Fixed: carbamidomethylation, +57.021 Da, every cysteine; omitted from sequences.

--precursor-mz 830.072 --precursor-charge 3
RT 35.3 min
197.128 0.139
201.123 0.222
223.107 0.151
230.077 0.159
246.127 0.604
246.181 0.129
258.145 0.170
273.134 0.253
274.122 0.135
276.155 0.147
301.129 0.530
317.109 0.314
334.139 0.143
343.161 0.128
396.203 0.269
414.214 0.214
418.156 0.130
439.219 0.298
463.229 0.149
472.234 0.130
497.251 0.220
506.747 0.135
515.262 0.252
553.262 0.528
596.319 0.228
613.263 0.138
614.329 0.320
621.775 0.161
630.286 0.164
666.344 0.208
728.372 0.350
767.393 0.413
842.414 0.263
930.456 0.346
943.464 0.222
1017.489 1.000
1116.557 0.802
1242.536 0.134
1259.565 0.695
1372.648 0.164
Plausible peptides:
1. HYLTVNNTSNDIVSYTINYEK (prob. 0.99)
PTMs: none
Monoisotopic mass: 2487.1918 Da
Explained intensity: 87%
Cleavages seen: 16 of 20
Species: Roseburia intestinalis
Observed mass: 2487.194 Da
Stretches of unproven order: H1-Y2, S9-D11, E20-K21
Assigned peaks: 201.123 = int TV | 230.077 = int ND | 258.145 = y2-H2O+ | 273.134 = a2+ | 276.155 = y2+ | 301.129 = b2+ | 317.109 = int SND | 343.161 = int NDI | 396.203 = b3-H2O+ | 414.214 = b3+ | 418.156 = int TSND | 439.219 = y3+ | 463.229 = b8-H2O++ | 472.234 = b8++ | 497.251 = b4-H2O+ | 506.747 = b9-H2O++ | 515.262 = b4+ | 553.262 = y4+ | 596.319 = b5-H2O+ | 614.329 = b5+ | 621.775 = b11-NH3++ | 630.286 = b11++ | 666.344 = y5+ | 728.372 = b6+ | 767.393 = y6+ | 842.414 = b7+ | 930.456 = y7+ | 943.464 = b8+ | 1017.489 = y8+ | 1116.557 = y9+ | 1242.536 = b11-NH3+ | 1259.565 = b11+ | 1372.648 = b12+

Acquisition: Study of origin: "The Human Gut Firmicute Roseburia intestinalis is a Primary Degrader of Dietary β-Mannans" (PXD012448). Organism: Roseburia intestinalis L1-82. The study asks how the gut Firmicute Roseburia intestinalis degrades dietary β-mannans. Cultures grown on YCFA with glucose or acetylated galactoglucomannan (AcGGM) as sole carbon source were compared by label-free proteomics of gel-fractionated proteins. enzyme=trypsin. Run on Q Exactive, fragmented with HCD.